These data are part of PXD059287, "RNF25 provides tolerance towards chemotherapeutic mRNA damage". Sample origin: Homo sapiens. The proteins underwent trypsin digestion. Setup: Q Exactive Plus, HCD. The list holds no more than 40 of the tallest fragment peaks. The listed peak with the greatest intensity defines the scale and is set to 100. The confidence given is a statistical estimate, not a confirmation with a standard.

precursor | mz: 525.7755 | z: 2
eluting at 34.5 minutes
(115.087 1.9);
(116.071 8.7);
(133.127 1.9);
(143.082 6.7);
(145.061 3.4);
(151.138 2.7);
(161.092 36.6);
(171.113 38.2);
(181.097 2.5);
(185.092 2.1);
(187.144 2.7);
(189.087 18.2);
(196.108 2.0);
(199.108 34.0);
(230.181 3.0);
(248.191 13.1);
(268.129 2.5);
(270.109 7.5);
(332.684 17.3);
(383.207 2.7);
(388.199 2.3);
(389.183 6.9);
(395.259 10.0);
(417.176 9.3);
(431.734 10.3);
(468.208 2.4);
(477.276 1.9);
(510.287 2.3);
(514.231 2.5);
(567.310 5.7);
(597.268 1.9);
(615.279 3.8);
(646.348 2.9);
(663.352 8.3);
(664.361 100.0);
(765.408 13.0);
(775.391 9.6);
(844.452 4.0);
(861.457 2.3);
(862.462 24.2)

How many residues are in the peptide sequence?
The peptide has 10 residues.

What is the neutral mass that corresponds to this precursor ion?
Evaluating 2 × (m/z − 1.00728) gives 1049.536 Da.

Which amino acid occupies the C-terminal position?
K, that is, lysine.

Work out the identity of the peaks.
151.14 -> y1 +K[Label:2H(4)], 248.19 -> y2 +P, 395.26 -> y3 +F, 510.29 -> y4 +D, 567.31 -> y5 +G, 664.36 -> y6 +P, 332.68 -> y6^2, 765.41 -> y7 +T, 383.21 -> y7^2, 862.46 -> y8 +P, 431.73 -> y8^2, 189.09 -> b2 +TS, 133.13 -> y1-18, 230.18 -> y2-18, 646.35 -> y6-18, 844.45 -> y8-18, 268.13 -> b3-18, 161.09 -> a2, 171.11 -> int. PT-28, 181.10 -> int. PT-18, 185.09 -> int. SP, 199.11 -> int. PT, 270.11 -> int. PGD, 417.18 -> int. PGDF, 468.21 -> int. PTPGD, 514.23 -> int. PGDFP, 615.28 -> int. PTPGDF

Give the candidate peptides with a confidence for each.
{"TSPTPGDFPK[Label:2H(4)]": "secure, 99%"}

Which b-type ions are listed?
b2.

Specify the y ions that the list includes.
y1, y2, y3, y4, y5, y6, y7 and y8.

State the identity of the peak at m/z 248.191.
The signal at m/z 248.191 is annotated y2: the last 2 residues (PK), charge 1+.

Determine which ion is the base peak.
m/z 664.361 is y6: the last 6 residues (PGDFPK), charge 1+.